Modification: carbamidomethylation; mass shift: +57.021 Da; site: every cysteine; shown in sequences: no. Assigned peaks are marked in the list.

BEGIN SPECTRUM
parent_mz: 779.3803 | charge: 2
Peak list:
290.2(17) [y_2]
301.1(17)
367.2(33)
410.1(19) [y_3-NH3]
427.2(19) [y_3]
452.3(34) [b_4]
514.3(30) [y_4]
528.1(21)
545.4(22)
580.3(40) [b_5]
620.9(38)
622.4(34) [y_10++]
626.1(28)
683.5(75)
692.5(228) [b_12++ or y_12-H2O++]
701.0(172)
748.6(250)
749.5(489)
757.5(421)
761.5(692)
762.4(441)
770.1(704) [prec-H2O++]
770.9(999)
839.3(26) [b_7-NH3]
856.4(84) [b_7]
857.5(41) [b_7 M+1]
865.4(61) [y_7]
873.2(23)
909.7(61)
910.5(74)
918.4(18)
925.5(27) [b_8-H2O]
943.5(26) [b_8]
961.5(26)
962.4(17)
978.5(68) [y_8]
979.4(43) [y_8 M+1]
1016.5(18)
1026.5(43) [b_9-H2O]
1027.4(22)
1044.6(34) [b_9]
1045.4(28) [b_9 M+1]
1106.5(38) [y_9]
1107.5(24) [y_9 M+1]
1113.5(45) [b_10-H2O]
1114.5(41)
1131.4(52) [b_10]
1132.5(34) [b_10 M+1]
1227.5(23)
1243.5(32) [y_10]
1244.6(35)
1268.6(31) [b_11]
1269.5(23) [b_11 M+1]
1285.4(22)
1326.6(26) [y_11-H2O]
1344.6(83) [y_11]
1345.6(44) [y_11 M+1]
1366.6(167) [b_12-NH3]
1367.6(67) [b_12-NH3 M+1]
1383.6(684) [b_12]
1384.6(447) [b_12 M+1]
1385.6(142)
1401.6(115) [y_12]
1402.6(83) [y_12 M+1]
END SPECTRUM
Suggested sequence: RGTHQLYSTSHDR (secure, 99%)
Modified residues: none
Elemental formula: C64H100N24O22
Share of listed intensity explained: 46%
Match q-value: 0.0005
Order not shown by the fragments: none

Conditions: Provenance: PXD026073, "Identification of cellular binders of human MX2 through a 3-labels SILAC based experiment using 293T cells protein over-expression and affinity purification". organism=Homo sapiens. The study searches for cellular proteins that bind the interferon-induced antiviral protein MX2 in human 293T cells. Tagged MX2, MX1, the MX2 R11-13A mutant, GFP or GFP fused to the MX2 amino-terminal domain, or empty vector were over-expressed in cells labelled by 3-plex SILAC, affinity purified, pooled and compared by binding protein ratios. Sample details: strain: 293T; material: cell lysate; extract: streptavidin affinity purification. The protease here was trypsin. The mass spectrometer used for acquisition was LTQ Orbitrap Velos. The fragment scans are low resolution (about ±0.5 m/z).